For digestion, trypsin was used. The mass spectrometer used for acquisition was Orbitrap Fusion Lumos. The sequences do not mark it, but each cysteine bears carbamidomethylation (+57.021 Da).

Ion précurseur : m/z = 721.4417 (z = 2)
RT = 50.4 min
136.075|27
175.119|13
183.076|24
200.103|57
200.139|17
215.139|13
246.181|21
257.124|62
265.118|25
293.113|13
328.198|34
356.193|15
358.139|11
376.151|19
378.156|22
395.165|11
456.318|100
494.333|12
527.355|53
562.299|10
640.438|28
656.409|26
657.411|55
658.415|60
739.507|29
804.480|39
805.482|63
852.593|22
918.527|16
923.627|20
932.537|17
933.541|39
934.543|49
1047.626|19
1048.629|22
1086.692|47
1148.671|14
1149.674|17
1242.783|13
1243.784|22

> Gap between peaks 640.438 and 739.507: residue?
The step is 99.069; valine (V) has residue mass 99.068 and matches it.

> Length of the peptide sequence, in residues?
A total of 14 residues.

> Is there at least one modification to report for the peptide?
Negative.

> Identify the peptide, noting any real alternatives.
AQGVYALVIAPIVK [0.99]

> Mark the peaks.
ion	m/z
y4	456.318
b3	257.124
b2	200.103
y5	527.355
y10	1086.692
a4	328.198
y7	739.507
y6	640.438
immonium Y	136.075
b2-NH3	183.076
y8	852.593
y2	246.181
y9	923.627
b4	356.193
y12	1242.783

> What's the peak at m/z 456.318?
The m/z 456.318 peak is y4, meaning the last 4 residues (PIVK), charge 1+.

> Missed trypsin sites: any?
No, none.